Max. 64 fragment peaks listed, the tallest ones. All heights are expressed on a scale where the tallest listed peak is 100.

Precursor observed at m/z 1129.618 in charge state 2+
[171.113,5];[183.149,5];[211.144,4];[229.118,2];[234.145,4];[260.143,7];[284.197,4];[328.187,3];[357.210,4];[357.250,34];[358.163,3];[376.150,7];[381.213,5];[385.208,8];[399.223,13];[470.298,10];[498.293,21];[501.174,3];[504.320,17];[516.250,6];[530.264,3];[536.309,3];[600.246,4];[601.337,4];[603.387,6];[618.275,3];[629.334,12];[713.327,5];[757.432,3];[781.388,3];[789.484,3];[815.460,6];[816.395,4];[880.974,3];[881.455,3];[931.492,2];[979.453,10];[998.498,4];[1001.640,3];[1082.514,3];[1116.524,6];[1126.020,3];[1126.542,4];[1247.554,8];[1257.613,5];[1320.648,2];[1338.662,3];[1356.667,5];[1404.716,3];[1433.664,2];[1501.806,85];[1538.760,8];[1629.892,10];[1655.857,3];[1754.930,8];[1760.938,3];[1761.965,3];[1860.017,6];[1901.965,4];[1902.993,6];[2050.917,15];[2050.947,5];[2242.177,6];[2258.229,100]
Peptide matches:
1. GILDVMKPC[Carbamidomethyl]QDVLSVVFPIK: high, 99%
Modifications: carbamidomethylation on C9 | Chemical formula: C103H172N24O28S2 | Share of listed intensity explained: 76% | Source protein: Glutamate dehydrogenase (NEMVEDRAFT_v1g243194, A7S6F3) | Protein positions: 87-106
Peak identities:
ion	m/z
b2	171.113
PI-CO internal	183.149
PI internal	211.144
LD internal	229.118
MK internal	260.143
b3	284.197
LDV internal	328.187
y3	357.250
b4-H2O	381.213
b4	399.223
a5	470.298
b5	498.293
PC[Carbamidomethyl]QD internal	501.174
y4	504.320
PC[Carbamidomethyl]QDV internal	600.246
a6	601.337
y5	603.387
b6	629.334
PC[Carbamidomethyl]QDVL internal	713.327
b7	757.432
y7	789.484
y14^2+	815.460
y15^2+	880.974
y9	1001.640
b11	1257.613
b12-H2O	1338.662
b12	1356.667
y13	1501.806
b14-H2O	1538.760
y14	1629.892
b15	1655.857
b16	1754.930
y15	1760.938
y16	1860.017
b17	1901.965
parent	2258.229

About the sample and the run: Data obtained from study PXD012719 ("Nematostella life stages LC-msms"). Sample from Nematostella vectensis. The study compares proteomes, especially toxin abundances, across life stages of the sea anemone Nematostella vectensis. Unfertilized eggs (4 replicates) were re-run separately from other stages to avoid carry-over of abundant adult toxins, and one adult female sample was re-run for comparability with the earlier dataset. The digest was prepared with trypsin. MS used: Q Exactive. Note that fragments of known charge are reported as if singly charged.